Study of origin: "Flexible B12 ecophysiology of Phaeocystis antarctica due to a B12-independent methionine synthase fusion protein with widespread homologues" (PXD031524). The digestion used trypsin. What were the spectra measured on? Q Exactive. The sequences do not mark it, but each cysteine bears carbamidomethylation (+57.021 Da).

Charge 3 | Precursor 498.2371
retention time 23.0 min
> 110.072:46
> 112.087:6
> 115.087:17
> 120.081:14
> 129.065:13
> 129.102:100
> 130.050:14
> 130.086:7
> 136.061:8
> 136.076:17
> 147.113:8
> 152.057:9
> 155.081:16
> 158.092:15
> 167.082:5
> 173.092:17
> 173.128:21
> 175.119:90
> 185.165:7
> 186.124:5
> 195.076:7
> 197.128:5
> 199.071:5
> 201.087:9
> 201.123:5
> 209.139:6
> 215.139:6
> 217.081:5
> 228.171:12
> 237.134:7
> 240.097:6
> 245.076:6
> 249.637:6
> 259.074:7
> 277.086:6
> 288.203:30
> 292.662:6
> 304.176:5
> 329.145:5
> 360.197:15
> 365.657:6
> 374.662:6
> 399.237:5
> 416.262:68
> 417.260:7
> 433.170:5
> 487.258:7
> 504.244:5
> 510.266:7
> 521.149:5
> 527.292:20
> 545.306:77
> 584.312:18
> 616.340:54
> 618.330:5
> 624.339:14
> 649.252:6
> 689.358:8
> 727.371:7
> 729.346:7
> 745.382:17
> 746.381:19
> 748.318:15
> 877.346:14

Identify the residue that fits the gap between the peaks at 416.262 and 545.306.
The spacing of 129.044 matches glutamate (E), whose residue mass is 129.043.

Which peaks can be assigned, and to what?
ion	m/z
y1	175.119
y2	288.203
y3	416.262
y4	545.306
y5	616.340
y6	745.382
b2	228.171
b4	504.244
b6	748.318
b6²⁺	374.662
y1-NH3	158.092
y3-NH3	399.237
y4-H2O	527.292
y6-H2O	727.371
b6-H2O²⁺	365.657
int EA-CO	173.092
int EA	201.087
int ED-CO	217.081
int ED	245.076
int EM(+15.99)-H2O	259.074
int EM(+15.99)	277.086
int AEQ	329.145
immonium R-NH3	112.087

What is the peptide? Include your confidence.
VKEM(+15.99)EDEAEQLR - confident, 98%

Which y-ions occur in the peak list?
y1, y2, y3, y4, y5 and y6.